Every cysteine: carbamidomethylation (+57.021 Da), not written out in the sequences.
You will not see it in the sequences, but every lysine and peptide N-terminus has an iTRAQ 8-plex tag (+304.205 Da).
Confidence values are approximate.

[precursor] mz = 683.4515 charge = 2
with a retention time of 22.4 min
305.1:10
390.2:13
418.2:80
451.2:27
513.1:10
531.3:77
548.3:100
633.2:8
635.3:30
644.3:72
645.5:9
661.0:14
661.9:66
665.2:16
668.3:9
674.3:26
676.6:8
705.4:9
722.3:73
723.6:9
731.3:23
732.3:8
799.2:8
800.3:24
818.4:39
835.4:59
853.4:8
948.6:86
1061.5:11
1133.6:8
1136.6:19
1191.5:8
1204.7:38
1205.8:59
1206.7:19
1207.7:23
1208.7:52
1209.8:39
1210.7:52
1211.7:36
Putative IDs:
- LLLSSPK	firm, 99%
PTMs: only the fixed ones
Chemical formula: C49[13C]14H112N14[15N]2O16
Bonds covered: 6 of 6
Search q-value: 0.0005
Source protein: Importin subunit alpha (SRP1, Q02821)
Position in protein: 348-354
Order taken from the database: none
Peaks accounted for: y1 (451.2); y2 (548.3); y3 (635.3); y4 (722.3); y5 (835.4); y6 (948.6); b1 (418.2); b2 (531.3); b3 (644.3); b4 (731.3); b5 (818.4); y4-NH3 (705.4); b2-H2O (513.1); a1 (390.2); precursor-H2O++ (674.3); b4 isotope (732.3)

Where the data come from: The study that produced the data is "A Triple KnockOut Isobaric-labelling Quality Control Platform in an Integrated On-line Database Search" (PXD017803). The biological material was derived from Saccharomyces cerevisiae. For digestion, trypsin was used. These are CID spectra. Fragment m/z values are accurate only to about 0.5.